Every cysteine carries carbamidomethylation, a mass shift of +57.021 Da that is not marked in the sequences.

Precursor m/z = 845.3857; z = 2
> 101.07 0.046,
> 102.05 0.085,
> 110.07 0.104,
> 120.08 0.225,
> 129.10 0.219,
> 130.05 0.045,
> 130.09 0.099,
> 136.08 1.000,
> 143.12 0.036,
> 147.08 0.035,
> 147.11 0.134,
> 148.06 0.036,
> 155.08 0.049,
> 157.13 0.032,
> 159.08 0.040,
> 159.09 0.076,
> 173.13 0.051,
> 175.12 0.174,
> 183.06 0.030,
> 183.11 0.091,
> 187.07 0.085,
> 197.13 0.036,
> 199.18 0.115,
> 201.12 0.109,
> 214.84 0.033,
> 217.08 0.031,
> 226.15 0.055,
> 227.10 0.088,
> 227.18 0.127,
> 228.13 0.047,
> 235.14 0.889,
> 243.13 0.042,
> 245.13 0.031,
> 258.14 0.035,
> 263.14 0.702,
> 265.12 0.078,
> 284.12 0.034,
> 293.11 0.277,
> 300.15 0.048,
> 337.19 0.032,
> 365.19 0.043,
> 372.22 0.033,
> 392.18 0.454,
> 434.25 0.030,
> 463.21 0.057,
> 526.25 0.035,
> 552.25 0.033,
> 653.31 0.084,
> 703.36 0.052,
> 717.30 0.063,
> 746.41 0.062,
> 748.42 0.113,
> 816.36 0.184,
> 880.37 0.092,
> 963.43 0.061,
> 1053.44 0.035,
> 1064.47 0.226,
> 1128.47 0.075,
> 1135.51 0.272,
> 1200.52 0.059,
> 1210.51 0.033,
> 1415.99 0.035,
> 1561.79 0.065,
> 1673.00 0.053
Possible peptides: {"VYEVATFYTM[Oxidation]YMR": "leaning", "VYEVATFYTMYM[Oxidation]R": "doubtful"}
Too few site-determining ions to place the modification firmly.
Source protein: Uncharacterized protein (DASC09_042660, A0AAV5QQE0)
Protein positions: 118-130
Neutral mass: 1688.757 Da
What each peak is for the leading candidate:
102.05 imm E
120.08 imm F
136.08 imm Y
175.12 y1
235.14 a2
245.13 b2-18
263.14 b2
265.12 int(YT)
293.11 int(YE)
300.15 int(EVA)
392.18 b3
463.21 int(YEVA)
653.31 y5-64
717.30 y5
880.37 y6
963.43 y7-64
1128.47 y8

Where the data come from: Sample source (organism): Saccharomycopsis capsularis. Sample conditions: strain: Y-17639; genotype: wild type; material: cells; medium: YM agar; time: 24 days; condition: sporulation. Enzymatic digestion was performed using trypsin. The spectra were recorded on Q Exactive. Processing: isotope clusters collapsed and converted to charge 1; other peaks left as measured.